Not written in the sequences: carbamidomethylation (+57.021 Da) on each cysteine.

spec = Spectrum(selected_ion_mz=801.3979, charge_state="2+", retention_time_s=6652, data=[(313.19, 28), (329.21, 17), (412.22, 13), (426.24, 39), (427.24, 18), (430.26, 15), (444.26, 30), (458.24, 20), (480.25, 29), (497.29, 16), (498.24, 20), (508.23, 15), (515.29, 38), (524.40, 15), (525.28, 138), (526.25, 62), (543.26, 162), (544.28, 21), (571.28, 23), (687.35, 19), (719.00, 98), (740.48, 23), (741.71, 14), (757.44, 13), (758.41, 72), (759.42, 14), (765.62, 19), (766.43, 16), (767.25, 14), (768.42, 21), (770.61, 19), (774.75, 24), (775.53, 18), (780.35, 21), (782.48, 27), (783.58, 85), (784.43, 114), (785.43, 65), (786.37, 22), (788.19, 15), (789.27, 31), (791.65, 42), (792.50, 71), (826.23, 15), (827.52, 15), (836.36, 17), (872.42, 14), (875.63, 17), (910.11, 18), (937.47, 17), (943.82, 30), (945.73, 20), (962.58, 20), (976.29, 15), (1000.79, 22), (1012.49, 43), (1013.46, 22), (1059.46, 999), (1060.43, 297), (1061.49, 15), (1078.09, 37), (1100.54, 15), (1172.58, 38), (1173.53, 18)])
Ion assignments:
y6 758.41
y8 962.58
y9 1059.46
y10 1172.58
b5 543.26
b5-H2O 525.28
a5 515.29
prec-H2O++ 792.50
b5 isotope 544.28
y6 isotope 759.42
y9 isotope 1060.43
y10 isotope 1173.53
Top hit: VDNTLPGFAYDYVK
Reliability: firm, 99%
Modifications: none
Monoisotopic mass: 1600.7773 Da
Matched intensity: 57%
Backbone bonds with an ion: 4 of 13

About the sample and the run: Origin (species): Magallana gigas. Experimental condition: material: gill mitochondria; extract: phosphoprotein-enriched mitochondrial proteins. Digestion protease: trypsin. The fragmentation method was CID. Fragment m/z values are accurate only to about 0.5.